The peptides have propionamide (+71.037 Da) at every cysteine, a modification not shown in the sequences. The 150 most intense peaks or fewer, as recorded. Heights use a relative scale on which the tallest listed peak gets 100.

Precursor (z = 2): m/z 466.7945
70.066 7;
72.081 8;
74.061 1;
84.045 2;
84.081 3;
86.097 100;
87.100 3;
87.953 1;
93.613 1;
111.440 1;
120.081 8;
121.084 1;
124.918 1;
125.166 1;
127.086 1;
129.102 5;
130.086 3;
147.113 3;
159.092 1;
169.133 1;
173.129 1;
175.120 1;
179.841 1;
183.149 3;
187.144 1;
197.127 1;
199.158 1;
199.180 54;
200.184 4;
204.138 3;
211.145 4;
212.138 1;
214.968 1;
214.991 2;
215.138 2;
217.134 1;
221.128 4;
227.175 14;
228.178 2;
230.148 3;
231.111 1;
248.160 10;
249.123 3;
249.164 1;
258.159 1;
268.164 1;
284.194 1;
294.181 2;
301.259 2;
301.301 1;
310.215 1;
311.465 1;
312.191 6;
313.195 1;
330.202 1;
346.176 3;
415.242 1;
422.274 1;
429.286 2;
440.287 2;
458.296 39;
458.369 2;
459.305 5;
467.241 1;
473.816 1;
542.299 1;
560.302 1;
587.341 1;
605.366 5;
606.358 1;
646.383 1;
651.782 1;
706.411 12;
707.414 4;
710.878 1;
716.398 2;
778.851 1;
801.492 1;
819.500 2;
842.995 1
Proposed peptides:
1. LLTFPLTK, 99%
Modifications: none; Molecular formula: C46H77N9O11; Monoisotopic mass: 931.5743 Da; Intensity explained: 84%; Bonds covered: 6 of 7; Source protein: Membrane insertase YidC/Oxa/ALB C-terminal domain-containing protein (PANT1444_LOCUS7230, A0A7S0ED68); Protein positions: 131-138; Observed mass: 931.574 Da; Residues whose order the peaks leave open: P5-L6
Peak labels: Imm-L/I (86.097), a2 (199.180), y4 (458.296), b2 (227.175), y6 (706.411), y2 (248.160), Imm-F (120.081), Imm-P (70.066), int(PLT) (312.191), y5 (605.366), y1-H2O (129.102), y6+i (707.414), int(PL) (211.145), int(TF-CO) (221.128), a2+i (200.184), Imm-K-NH3 (84.081), y1-NH3 (130.086), Imm-L/I+i (87.100), int(TFP) (346.176), y1 (147.113), int(TF) (249.123), int(PL-CO) (183.149), y2-H2O (230.148), y4-H2O (440.287), int(LT) (215.138), y7 (819.500), y5-H2O^2 (294.181), b2+i (228.178), int(LT-CO) (187.144), Imm-F+i (121.084), y7-H2O (801.492), b3-H2O (310.215), int(LT-H2O) (197.127), int(TF-H2O) (231.111), Imm-T (74.061), int(PLT)+i (313.195), y2+i (249.164)

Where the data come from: Recorded for this sample: method: Q Exactive HF. The digesting enzyme was trypsin. For these spectra the fragmentation method was HCD.